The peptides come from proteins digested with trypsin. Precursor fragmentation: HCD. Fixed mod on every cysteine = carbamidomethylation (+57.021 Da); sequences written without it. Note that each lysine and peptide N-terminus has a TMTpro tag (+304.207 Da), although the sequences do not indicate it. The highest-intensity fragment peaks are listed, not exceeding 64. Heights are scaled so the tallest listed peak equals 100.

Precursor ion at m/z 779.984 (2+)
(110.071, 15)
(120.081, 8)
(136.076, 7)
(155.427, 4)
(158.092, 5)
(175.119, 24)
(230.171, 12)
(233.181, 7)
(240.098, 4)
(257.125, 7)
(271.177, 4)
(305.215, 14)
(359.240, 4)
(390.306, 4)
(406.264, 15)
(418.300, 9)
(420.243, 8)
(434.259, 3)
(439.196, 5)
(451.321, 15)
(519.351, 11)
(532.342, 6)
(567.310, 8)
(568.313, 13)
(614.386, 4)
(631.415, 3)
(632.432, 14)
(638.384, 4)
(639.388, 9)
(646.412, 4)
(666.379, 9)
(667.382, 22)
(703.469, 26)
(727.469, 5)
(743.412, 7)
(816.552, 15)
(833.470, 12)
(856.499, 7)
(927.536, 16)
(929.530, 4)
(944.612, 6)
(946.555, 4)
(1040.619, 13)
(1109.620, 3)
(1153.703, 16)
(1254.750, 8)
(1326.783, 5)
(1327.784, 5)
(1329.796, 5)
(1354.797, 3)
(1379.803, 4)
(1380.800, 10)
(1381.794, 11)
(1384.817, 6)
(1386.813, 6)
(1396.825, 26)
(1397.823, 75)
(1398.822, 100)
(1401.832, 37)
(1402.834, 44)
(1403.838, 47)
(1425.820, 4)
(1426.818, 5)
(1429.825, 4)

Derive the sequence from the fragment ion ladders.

The precursor sits at m/z 779.984 with charge 2+, so the neutral mass is 1557.953 Da.

The y ions, taken from the C-terminus, build up from water plus a proton (19.018):
y1 175.119: +156.101 = R
y3 359.240: +184.121 = a gap consistent with A + L/I
y(n) 743.412: +384.172 = an open gap
y(n) 856.499: +113.087 = L/I
y(n) 927.536: +71.037 = A
y(n) 1040.619: +113.083 = L/I
y(n) 1153.703: +113.084 = L/I
From the last y ion to the whole peptide (MH+): 405.26 = T with the terminal +304.21

Starting from a proton (1.007), the b series reads from the N-terminus:
b1 406.264: +405.257 = T with the terminal +304.21
b2 519.351: +113.087 = L/I
b3 632.432: +113.081 = L/I
b4 703.469: +71.037 = A
b5 816.552: +113.083 = L/I
b6 944.612: +128.060 = Q

Between the cleavages of b 944.612 and y 359.240, by the precursor mass: 256.12 = perhaps Q + Q

The steps fix TLLALQ{256.12}{184.121}R, where a mass stands for residues that they leave open. L stands for leucine or isoleucine, which have the same mass.

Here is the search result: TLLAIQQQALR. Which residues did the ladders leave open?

- QQ: calculated 256.117, observed 256.12
- AL: calculated 184.121, observed 184.121
Peptide mass: 1557.953 Da (calculated).

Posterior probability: 99%
What each peak is:
y1: 175.119
y3: 359.240
y6: 743.412
y7: 856.499
y8: 927.536
y9: 1040.619
y10: 1153.703
b1: 406.264
b2: 519.351
b3: 632.432
b4: 703.469
b5: 816.552
b6: 944.612
y1-NH3: 158.092
y2-NH3: 271.177
y7-NH3++: 420.243
b9-NH3: 1254.750
cleaved tag: 305.215